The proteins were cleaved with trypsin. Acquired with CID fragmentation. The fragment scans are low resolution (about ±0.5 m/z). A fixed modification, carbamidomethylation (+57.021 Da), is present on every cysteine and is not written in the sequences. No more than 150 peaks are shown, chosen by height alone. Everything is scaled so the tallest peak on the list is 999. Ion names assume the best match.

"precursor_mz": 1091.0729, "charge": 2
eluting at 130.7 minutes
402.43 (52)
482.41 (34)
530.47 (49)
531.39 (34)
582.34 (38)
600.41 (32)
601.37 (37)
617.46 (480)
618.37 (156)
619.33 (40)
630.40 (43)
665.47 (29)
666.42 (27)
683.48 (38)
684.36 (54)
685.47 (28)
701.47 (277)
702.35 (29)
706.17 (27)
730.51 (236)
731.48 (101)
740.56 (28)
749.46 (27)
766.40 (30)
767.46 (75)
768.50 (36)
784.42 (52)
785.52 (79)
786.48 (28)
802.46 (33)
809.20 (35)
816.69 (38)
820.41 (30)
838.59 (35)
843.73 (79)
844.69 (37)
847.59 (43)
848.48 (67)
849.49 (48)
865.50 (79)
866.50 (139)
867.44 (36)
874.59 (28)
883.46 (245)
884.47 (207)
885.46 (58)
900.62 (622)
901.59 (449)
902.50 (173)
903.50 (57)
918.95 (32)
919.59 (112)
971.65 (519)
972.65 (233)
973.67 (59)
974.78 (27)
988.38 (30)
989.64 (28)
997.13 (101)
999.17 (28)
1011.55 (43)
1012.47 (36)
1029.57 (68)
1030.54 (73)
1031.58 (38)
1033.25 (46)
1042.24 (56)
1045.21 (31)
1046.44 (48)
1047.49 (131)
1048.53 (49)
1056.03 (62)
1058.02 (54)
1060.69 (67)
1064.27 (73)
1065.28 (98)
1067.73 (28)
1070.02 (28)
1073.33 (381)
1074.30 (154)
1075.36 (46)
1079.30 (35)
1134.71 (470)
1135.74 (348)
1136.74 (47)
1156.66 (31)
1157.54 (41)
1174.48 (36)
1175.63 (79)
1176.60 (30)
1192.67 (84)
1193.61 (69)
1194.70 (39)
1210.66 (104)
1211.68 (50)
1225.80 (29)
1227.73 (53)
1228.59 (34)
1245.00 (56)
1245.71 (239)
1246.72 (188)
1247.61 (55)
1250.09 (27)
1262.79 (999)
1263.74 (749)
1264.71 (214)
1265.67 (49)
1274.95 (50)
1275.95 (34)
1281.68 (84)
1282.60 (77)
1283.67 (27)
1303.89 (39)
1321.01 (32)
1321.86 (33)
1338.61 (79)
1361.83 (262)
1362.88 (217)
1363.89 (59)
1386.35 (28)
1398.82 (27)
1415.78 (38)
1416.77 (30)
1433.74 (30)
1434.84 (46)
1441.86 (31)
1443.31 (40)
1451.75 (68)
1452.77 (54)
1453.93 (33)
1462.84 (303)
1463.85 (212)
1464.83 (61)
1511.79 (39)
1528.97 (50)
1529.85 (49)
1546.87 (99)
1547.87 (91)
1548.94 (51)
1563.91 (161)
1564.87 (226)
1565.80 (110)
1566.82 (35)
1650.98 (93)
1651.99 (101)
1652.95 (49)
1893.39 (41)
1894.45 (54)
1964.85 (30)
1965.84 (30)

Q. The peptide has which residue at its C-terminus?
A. K (lysine).

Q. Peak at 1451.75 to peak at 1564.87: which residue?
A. The gap amounts to 113.12; the matching residue is leucine or isoleucine (L/I) at residue mass 113.08.

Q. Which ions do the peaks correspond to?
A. y4 (402.43), y5 (530.47), y6 (617.46), y7 (730.51), y8 (843.73), y9 (900.62), y10 (971.65), y11 (1134.71), y12 (1262.79), y13 (1361.83), y14 (1462.84), y15 (1563.91), y16 (1650.98), y19++ (997.13), b6 (618.37), b8 (820.41), b9 (919.59), b10 (1047.49), b11 (1210.66), b12 (1281.68), b13 (1338.61), b14 (1451.75), b15 (1564.87), y12-NH3 (1245.71), b6-NH3 (601.37), b7-H2O (701.47), b8-H2O (802.46), b10-H2O (1029.57), b10-NH3 (1030.54), b11-H2O (1192.67), b14-H2O (1433.74), y17++ or y9-NH3 (883.46), b15-H2O or y15-NH3 (1546.87), b6 isotope (619.33), y7 isotope (731.48), y8 isotope (844.69), y9 isotope (901.59), y10 isotope (972.65), b10-NH3 isotope (1031.58), b10 isotope (1048.53), y11 isotope (1135.74), b11 isotope (1211.68), y12-NH3 isotope (1246.72), y12 isotope (1263.74), b12 isotope (1282.60), y13 isotope (1362.88), b14 isotope (1452.77), y14 isotope (1463.85), b15 isotope (1565.80), y16 isotope (1651.99)

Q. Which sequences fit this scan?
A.
* STLDNSTTVQYAGLISQLAAK 99%

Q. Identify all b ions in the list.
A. b6, b8, b9, b10, b11, b12, b13, b14 and b15.

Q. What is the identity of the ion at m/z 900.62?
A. At m/z 900.62 the ion is y9, which denotes the last 9 residues (GLISQLAAK), charge 1+.

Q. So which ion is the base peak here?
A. The signal at m/z 1262.79 is annotated y12: the last 12 residues (QYAGLISQLAAK), charge 1+.

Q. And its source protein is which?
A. Dynein light chain roadblock (CGI_10017923, K1QQC1), residues 39 to 59 (other genes whose proteins hold it: 3).